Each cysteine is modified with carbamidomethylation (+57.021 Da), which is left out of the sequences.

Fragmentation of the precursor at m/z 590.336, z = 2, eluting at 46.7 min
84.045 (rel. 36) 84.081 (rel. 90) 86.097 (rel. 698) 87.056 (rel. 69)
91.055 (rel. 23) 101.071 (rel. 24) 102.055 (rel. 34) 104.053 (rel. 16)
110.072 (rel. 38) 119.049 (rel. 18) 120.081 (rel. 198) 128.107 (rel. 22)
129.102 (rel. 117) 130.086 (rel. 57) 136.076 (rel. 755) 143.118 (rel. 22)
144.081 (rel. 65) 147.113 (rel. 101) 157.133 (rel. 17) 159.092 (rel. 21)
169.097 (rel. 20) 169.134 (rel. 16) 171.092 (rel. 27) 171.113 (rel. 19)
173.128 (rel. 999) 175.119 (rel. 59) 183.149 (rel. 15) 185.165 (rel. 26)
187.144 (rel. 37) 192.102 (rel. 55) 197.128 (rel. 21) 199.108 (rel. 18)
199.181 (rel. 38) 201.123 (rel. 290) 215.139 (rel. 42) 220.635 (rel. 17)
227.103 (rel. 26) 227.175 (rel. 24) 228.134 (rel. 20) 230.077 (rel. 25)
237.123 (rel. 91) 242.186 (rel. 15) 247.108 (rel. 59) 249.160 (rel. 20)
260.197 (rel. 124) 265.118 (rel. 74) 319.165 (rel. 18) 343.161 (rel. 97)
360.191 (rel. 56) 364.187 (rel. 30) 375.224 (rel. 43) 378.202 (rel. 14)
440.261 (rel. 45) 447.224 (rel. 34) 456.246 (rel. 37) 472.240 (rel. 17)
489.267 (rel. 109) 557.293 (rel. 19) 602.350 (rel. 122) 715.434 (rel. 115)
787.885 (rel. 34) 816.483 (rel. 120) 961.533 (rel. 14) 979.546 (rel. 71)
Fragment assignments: 147.113 -> y1, 260.197 -> y2, 375.224 -> y3, 489.267 -> y4, 602.350 -> y5, 715.434 -> y6, 816.483 -> y7, 979.546 -> y8, 201.123 -> b2, 364.187 -> b3, 129.102 -> y1-H2O, 130.086 -> y1-NH3, 242.186 -> y2-H2O, 472.240 -> y4-NH3, 961.533 -> y8-H2O, 447.224 -> b4-H2O, 173.128 -> a2, 187.144 -> internal TL-CO, 197.128 -> internal TL-H2O, 199.181 -> internal LI-CO, 215.139 -> internal TL, 227.175 -> internal LI, 228.134 -> internal IN, 230.077 -> internal ND, 237.123 -> internal YT-CO, 247.108 -> internal YT-H2O, 265.118 -> internal YT, 343.161 -> internal IND, 360.191 -> internal LYT-H2O, 378.202 -> internal LYT, 456.246 -> internal LIND, 84.081 -> imm K-NH3, 86.097 -> imm L/I, 87.056 -> imm N, 136.076 -> imm Y
Best hit: SLYTLINDLK (confidence 99%)
Molecular formula: C54H90N12O17 | Share of listed intensity explained: 83% | Source protein: Uncharacterized protein (VSAL_p320_22, B6ET64) | Precursor neutral mass: 1178.657 Da | Stretches of unproven order: S1-L2

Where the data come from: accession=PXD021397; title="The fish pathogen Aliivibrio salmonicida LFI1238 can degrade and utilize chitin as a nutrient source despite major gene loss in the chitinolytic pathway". Sample from Aliivibrio salmonicida LFI1238. Sample conditions: strain: LFI1238; medium: minimal medium with 1% beta-chitin as sole carbon source; time: mid-exponential phase. Digest: trypsin. The mass spectrometer used was Q Exactive, with HCD as the fragmentation method.